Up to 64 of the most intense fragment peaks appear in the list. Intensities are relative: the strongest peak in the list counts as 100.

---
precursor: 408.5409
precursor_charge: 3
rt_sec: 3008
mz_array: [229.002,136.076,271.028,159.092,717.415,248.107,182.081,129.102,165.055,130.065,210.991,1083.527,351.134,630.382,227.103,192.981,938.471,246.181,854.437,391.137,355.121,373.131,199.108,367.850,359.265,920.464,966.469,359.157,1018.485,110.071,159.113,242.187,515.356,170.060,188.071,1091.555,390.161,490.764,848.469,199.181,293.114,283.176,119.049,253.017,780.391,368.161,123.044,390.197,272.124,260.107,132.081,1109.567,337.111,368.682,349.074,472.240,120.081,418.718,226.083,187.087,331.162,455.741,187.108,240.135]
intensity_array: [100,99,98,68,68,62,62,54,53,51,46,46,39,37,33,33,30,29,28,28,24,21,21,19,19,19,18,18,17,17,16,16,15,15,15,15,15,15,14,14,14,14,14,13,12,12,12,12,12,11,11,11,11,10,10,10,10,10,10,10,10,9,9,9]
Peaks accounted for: 182.081 [y1]; 368.161 [y2]; 490.764 [y7++]; 1109.567 [y8]; 848.469 [y6-H2O]; 1091.555 [y8-H2O]; 226.083 [b2-H2O]; 136.076 [imm(Y)]; 159.092 [imm(W)]
Sequence: NENEKKIWY
Conf.: 0.99
Next best: none found
PTMs: none | Precursor error: +2.1 ppm | Share of listed intensity explained: 18% | Bond coverage: 4 of 8 | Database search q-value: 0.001 | Measured neutral mass: 1222.601 Da | Residues the ladder does not order: N3-I7

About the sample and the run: Source species: Homo sapiens. Conditions of this sample: material: primary tumor tissue (large intestine); clinical group: colorectal adenocarcinoma; extract: HLA class I peptides (W6/32 immunoprecipitation). These are peptides measured without any protease digest. Instrument = Orbitrap Ascend.